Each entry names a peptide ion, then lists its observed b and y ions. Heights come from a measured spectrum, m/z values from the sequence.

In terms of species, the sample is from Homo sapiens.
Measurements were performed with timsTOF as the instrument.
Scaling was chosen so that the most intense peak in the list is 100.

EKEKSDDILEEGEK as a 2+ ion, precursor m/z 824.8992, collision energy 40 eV
[
(258.1448; 100.00) [b2+]
(333.1768; 90.43) [y3+]
(387.1874; 9.58) [b3+]
(462.2195; 43.63) [y4+]
(515.2824; 93.60) [b4+]
(591.2620; 88.28) [y5+]
(602.3144; 43.63) [b5+]
(704.3461; 61.72) [y6+]
(717.3414; 67.04) [b6+]
(817.4302; 85.11) [y7+]
(832.3683; 68.07) [b7+]
(945.4524; 85.11) [b8+]
(1058.5364; 97.85) [b9+]
(1134.5161; 80.86) [y10+]
(1262.6111; 51.07) [y11+]
]

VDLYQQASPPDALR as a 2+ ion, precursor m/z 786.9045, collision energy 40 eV
[
(215.1026; 49.66) [b2+]
(328.1867; 81.20) [b3+]
(359.2401; 38.26) [y3+]
(474.2671; 58.40) [y4+]
(491.2500; 35.57) [b4+]
(571.3198; 49.00) [y5+]
(619.3086; 52.34) [b5+]
(668.3726; 100.00) [y6+]
(747.3672; 32.89) [b6+]
(755.4046; 82.57) [y7+]
(818.4043; 51.03) [b7+]
(826.4418; 41.60) [y8+]
(954.5003; 67.09) [y9+]
(1002.4891; 13.43) [b9+]
(1082.5590; 20.13) [y10+]
(1214.5688; 46.31) [b11+]
(1245.6222; 30.88) [y11+]
]

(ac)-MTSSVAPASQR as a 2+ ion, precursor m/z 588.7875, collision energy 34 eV
[
(362.1380; 100.00) [b3+]
(449.1701; 60.64) [b4+]
(548.2385; 33.86) [b5+]
(629.3365; 50.39) [y6+]
(728.4050; 84.23) [y7+]
(815.4370; 96.83) [y8+]
]